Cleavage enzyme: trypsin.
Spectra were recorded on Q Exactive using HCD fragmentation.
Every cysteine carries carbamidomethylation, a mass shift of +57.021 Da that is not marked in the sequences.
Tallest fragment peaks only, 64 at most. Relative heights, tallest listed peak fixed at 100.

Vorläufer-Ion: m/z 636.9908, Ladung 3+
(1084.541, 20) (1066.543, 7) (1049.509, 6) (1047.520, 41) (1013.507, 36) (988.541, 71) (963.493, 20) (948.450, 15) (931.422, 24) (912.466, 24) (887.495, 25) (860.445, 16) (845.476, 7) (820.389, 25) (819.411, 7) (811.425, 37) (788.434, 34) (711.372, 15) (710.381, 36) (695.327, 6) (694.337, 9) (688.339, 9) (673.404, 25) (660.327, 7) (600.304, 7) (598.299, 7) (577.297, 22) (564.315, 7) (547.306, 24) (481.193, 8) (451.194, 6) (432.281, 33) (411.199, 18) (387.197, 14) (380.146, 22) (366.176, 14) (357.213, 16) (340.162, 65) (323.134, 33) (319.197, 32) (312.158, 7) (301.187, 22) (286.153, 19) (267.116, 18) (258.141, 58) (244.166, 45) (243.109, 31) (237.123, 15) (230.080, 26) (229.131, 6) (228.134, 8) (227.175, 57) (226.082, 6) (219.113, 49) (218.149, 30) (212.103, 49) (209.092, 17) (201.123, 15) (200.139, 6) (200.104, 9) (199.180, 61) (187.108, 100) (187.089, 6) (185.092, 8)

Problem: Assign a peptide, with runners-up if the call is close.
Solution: SVAVEPNQATTTYDLTAK [0.99]

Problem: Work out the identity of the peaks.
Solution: 187.108 is b2; 200.139 is y2-H2O; 201.123 is y2-NH3; 218.149 is y2; 258.141 is b3; 301.187 is y3-H2O; 319.197 is y3; 340.162 is int PNQ; 357.213 is b4; 380.146 is int TYD; 411.199 is int PNQA; 432.281 is y4; 481.193 is int TTYD; 547.306 is y5; 598.299 is y11-NH3++; 710.381 is y6; 811.425 is y7; 912.466 is y8; 1013.507 is y9; 1066.543 is y10-H2O; 1084.541 is y10

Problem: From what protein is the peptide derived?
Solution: Ribosomal protein L3 (LMXM_31_3130, E9B396), residues 293 to 310; number of other genes with the same peptide: 1.